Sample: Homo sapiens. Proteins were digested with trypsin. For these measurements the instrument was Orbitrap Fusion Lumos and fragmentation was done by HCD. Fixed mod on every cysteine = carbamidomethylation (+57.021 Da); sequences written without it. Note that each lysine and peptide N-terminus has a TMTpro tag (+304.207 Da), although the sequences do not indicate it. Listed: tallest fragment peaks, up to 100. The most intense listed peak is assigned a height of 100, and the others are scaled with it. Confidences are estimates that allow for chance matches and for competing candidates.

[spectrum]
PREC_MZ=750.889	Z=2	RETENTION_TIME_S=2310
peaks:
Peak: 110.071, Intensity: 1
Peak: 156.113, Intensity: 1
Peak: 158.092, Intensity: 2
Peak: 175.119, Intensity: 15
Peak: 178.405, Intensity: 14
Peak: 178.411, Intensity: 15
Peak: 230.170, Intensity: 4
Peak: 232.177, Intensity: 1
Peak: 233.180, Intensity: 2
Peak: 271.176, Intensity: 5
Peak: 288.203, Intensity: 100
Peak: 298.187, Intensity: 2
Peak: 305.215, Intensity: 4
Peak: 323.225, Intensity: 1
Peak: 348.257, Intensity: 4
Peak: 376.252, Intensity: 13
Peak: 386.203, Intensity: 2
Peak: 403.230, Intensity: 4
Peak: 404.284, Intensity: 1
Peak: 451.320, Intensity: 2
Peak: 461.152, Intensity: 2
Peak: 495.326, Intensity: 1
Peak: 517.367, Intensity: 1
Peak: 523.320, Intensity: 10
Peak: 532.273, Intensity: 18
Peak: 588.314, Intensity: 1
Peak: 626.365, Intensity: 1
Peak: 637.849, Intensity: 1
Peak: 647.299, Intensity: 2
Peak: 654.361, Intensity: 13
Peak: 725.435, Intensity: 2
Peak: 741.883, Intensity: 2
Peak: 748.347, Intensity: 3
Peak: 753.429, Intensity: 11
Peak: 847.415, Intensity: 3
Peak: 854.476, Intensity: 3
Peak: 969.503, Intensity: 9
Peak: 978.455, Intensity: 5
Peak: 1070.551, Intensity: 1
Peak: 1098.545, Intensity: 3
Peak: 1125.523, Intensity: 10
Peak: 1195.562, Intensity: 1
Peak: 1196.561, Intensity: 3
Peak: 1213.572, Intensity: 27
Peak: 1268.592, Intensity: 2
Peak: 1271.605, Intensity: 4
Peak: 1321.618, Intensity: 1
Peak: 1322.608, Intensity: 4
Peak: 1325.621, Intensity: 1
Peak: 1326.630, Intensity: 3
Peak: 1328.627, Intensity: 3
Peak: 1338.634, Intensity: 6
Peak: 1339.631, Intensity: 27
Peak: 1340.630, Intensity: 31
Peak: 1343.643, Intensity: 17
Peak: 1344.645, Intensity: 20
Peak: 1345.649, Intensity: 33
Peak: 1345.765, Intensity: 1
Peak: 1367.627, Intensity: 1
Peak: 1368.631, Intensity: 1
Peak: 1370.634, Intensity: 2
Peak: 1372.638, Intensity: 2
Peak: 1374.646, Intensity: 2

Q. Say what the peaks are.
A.
ion	m/z
y1-17	158.09
y1	175.12
y2-17	271.18
y2	288.20
whole tag	305.22
a1	348.26
b1	376.25
y3-17	386.20
y3	403.23
int TDED	461.15
a2	495.33
b2	523.32
y4	532.27
a3	626.37
y5	647.30
b3	654.36
a4	725.44
prec-18^2+	741.88
y6	748.35
b4	753.43
y7	847.42
b5	854.48
b6	969.50
y8	978.46
a7	1070.55
b7	1098.55
y9	1125.52
b8-18	1195.56
b8	1213.57

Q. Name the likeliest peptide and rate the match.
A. {"AFMVTDEDIR": 0.99}

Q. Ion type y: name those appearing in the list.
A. y1, y2, y3, y4, y5, y6, y7, y8 and y9.

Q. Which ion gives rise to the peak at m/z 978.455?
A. m/z 978.455 is due to y8, that is, the last 8 residues (MVTDEDIR), charge 1+.